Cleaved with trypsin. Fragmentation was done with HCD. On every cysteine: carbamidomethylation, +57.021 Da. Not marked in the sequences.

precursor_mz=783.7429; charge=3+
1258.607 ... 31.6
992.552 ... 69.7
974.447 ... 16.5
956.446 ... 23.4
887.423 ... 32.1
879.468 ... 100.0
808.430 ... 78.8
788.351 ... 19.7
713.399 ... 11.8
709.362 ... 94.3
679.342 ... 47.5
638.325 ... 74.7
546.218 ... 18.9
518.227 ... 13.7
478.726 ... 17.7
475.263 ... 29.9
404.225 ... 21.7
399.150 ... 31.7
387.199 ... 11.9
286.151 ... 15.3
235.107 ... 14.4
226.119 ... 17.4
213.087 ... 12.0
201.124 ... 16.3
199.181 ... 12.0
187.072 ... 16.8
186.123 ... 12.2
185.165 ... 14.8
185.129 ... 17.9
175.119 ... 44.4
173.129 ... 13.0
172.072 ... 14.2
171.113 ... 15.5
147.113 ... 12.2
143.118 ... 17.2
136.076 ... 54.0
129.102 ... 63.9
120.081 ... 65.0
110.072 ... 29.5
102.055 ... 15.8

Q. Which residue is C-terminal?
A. R, that is, arginine.

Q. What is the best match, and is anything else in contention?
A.
- [Gln->pyro-Glu]-QTEGFKNVSLGNVLAVAYATQR [near certain]

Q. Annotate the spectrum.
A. y1 175.12, y3 404.23, y4 475.26, y5 638.33, y6 709.36, y7 808.43, y8 879.47, y9 992.55, b2 213.09, b4 399.15, b5 546.22, b7 788.35, b8 887.42, b12 1258.61, b13²⁺ 679.34, y2-NH3 286.15, y3-NH3 387.20, b9-H2O 956.45, b9-H2O²⁺ 478.73, a5 518.23, internal-LG-CO 143.12, internal-LG 171.11, internal-GN 172.07, internal-SL-CO 173.13, internal-LA 185.13, internal-EG 187.07, internal-SL 201.12, internal-AY 235.11, E immonium 102.06, F immonium 120.08, Y immonium 136.08

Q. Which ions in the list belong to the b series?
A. b2, b4, b5, b7, b8, b12 and b13.

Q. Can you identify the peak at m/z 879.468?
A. What appears at m/z 879.468 is y8, namely the last 8 residues (AVAYATQR), charge 1+.